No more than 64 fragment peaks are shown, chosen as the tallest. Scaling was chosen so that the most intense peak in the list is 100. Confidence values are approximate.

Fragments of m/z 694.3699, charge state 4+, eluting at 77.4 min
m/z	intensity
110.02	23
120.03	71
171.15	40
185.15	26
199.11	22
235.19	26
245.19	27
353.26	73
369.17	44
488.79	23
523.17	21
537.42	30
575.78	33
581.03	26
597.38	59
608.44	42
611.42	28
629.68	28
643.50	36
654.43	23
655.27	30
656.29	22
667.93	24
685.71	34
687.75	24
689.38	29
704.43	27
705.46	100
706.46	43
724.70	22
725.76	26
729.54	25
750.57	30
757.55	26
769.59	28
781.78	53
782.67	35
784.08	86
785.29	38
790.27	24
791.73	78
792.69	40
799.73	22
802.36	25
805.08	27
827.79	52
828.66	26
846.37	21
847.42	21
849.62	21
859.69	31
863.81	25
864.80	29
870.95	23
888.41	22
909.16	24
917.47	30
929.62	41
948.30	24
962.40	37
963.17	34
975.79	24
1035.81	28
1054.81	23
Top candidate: VVYAPHGTPVVVHPQPPFFPAFTNR, probability 0.99
Modifications: none | Formula: C134H192N34O31 | Theoretical neutral mass: 2773.4493 Da | Matched intensity: 40% | Cleavages seen: 10 of 24 | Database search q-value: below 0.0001
Fragment assignments: 537.42 is y4+; 608.44 is y5+ +A; 705.46 is y6+ +P; 353.26 is y6++; 597.38 is y10++; 827.79 is y14++; 975.79 is y17++ +PVV; 1054.81 is y19++ +GT; 781.78 is y21+++ +PH; 859.69 is y23+++ +YA; 199.11 is b2+ +VV; 791.73 is b15++; 962.40 is b18++ +PPF; 1035.81 is b19++ +F; 769.59 is y13-H2O++; 171.15 is a2+; 110.02 is Imm-H; 120.03 is Imm-F; 706.46 is y6+ iso1

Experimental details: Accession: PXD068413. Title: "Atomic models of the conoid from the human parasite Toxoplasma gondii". Sample from Toxoplasma gondii. Proteins were proteolysed with trypsin. Which instrument? Orbitrap Eclipse. Fragment masses are of low resolution, good to about 0.5 m/z.